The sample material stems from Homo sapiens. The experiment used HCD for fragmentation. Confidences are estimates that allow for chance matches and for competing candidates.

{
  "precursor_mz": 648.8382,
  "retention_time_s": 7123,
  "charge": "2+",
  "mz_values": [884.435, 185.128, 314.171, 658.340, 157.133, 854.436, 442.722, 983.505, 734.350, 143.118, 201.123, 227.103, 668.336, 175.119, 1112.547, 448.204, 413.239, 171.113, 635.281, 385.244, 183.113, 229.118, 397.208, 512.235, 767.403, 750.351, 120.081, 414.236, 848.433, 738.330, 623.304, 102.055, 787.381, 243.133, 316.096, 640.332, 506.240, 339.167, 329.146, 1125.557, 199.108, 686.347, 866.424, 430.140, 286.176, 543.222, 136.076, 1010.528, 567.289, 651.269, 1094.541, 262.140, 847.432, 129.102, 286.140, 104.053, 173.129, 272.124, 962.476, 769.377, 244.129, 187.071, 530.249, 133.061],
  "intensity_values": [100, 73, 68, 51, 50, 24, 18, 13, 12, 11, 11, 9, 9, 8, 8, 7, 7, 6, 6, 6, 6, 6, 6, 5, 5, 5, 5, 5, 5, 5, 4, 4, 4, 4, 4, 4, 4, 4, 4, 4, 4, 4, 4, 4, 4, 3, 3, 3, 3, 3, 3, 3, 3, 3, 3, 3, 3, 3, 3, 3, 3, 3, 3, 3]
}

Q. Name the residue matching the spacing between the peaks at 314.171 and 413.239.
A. The gap equals 99.068 and corresponds to valine (V), which has a residue mass of 99.068.

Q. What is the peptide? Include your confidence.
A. ALEVPEPLGEDK (99%)

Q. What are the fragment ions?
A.
- 102.055: imm E
- 129.102: y(1)-H2O
- 143.118: internal LG-CO
- 157.133: a(2)
- 171.113: internal LG
- 185.128: b(2)
- 187.071: internal GE
- 199.108: internal PE-CO
- 201.123: internal EV-CO
- 227.103: internal PE
- 229.118: internal EV
- 243.133: internal LE
- 244.129: y(2)-H2O
- 262.140: y(2)
- 286.176: a(3)
- 314.171: b(3)
- 385.244: a(4)
- 397.208: internal EPLG
- 413.239: b(4)
- 442.722: y(8)²⁺
- 448.204: y(4)
- 512.235: internal PLGED
- 623.304: internal PEPLGE
- 658.340: y(6)
- 769.377: y(7)-H2O
- 787.381: y(7)
- 866.424: y(8)-H2O
- 884.435: y(8)
- 983.505: y(9)
- 1094.541: y(10)-H2O
- 1112.547: y(10)

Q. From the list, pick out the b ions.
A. b2, b3 and b4.

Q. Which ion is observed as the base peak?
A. The signal at m/z 884.435 corresponds to y(8), namely the last 8 residues (PEPLGEDK), charge 1+.